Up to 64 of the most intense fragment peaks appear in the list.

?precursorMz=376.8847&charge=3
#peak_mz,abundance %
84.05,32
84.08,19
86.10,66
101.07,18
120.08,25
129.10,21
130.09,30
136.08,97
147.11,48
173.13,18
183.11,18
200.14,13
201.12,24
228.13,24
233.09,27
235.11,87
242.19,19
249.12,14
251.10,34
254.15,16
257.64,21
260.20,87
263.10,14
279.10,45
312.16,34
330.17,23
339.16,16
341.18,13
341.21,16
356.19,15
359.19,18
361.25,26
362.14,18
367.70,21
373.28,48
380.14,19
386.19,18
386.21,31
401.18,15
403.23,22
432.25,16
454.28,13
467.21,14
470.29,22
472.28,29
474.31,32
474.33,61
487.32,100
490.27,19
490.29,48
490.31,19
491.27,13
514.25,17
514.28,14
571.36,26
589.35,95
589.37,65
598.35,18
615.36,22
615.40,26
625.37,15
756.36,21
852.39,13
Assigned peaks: 147.11 y1 +K; 260.20 y2 +L; 373.28 y3 +I; 487.32 y4 +N; 201.12 b2 +LS; 386.21 b4 +AN; 514.25 b5 +Q; 756.36 b7 +QN; 130.09 y1-NH3; 242.19 y2-H2O; 470.29 y4-NH3; 598.35 y5-NH3; 183.11 b2-H2O; 254.15 b3-H2O; 173.13 a2; 356.19 internal QNI; 401.18 internal SANQ; 84.05 Q-NH3 immonium; 86.10 L/I immonium; 101.07 Q immonium
Interpretation: LSANQQNILK
Posterior probability: 0.99
Chemical formula: C48H85N15O16 | Calculated mass: 1127.6299 Da | Precursor error: +2.1 ppm | Explained intensity: 35% | Protein's organism: Homo sapiens | Measured neutral mass: 1127.632 Da | Stretches of unproven order: L1-S2, A3-N4

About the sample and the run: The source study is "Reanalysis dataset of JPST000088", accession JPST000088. Species of origin: Homo sapiens. Enzymatic digestion was performed using trypsin. These spectra were measured on TripleTOF 5600.